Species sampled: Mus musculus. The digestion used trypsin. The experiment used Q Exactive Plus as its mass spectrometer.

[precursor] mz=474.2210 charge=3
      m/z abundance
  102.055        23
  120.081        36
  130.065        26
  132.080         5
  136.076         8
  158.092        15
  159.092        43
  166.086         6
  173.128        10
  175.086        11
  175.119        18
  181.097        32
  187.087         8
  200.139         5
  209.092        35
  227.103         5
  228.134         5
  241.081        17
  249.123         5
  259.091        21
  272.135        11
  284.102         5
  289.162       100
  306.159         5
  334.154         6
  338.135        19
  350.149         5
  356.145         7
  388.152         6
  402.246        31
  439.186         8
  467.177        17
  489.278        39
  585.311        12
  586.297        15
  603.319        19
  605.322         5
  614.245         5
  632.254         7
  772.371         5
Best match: EPEEFWNSLGGR 0.99
Share of listed intensity explained: 78% | Backbone bonds with an ion: 8 of 11 | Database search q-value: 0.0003 | Organism: Mus musculus | Precursor neutral mass: 1419.641 Da
Interpreted peaks: y3 = 289.162; W immonium = 159.092; y5 = 489.278; F immonium = 120.081; b2-H2O = 209.092; y4 = 402.246; a1 = 102.055; internal-EE = 259.091; b3-H2O = 338.135; y6 = 603.319; y1 = 175.119; internal-EE-H2O = 241.081; b4-H2O = 467.177; y1-NH3 = 158.092; y6-NH3 = 586.297; y6-H2O = 585.311; y3-NH3 = 272.135; b5 = 632.254; b3 = 356.145; internal-FW = 334.154; y7-NH3 = 772.371; internal-FW-CO = 306.159; b2 = 227.103; internal-LGG = 228.134; b5-H2O = 614.245